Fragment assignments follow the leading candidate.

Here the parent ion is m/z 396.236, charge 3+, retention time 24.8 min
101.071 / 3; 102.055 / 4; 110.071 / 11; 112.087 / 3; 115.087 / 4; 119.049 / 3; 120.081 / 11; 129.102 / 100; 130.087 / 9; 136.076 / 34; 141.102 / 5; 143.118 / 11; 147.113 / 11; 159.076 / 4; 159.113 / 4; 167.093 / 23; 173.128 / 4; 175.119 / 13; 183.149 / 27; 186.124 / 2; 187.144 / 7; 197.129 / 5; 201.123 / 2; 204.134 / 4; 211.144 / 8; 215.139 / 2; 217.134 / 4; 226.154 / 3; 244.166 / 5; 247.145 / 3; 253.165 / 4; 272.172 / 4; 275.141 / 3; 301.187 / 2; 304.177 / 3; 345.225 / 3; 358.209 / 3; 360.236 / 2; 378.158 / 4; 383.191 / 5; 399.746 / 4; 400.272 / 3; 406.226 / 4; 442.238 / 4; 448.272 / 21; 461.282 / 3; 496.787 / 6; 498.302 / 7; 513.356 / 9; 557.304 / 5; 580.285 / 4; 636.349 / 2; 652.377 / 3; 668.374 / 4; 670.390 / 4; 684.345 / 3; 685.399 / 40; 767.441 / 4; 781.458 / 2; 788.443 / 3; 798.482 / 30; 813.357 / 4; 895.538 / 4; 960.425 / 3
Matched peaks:
147.113 y1
244.166 y2
513.356 y4
685.399 y5
798.482 y6
399.746 y6++
895.538 y7
448.272 y7++
129.102 y1-H2O
130.087 y1-NH3
226.154 y2-H2O
668.374 y5-NH3
781.458 y6-NH3
275.141 b2-NH3
383.191 int(PLD(cam))
442.238 int(D(cam)LR)
652.377 int(PLD(cam)LR)
112.087 Imm-R-NH3
136.076 Imm-Y
Candidate sequences: {"YKPLD(cam)LRPK": "highly likely"}
Formula: C55H91N15O14
Calculated mass: 1185.6870 Da
Bonds covered: 6 of 8
Protein match: Large ribosomal subunit protein uL29 (RPL35, A0A9L0S7Z8)
Protein positions: 104-112
Neutral mass: 1185.686 Da
Residues whose order the peaks leave open: Y1-K2, L6-R7

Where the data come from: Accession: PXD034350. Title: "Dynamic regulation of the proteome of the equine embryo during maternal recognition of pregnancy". organism=Equus caballus. Sample details: material: embryo (conceptus). The protein sample was treated with trypsin for digestion. Fragmentation: HCD; instrument: Q Exactive HF.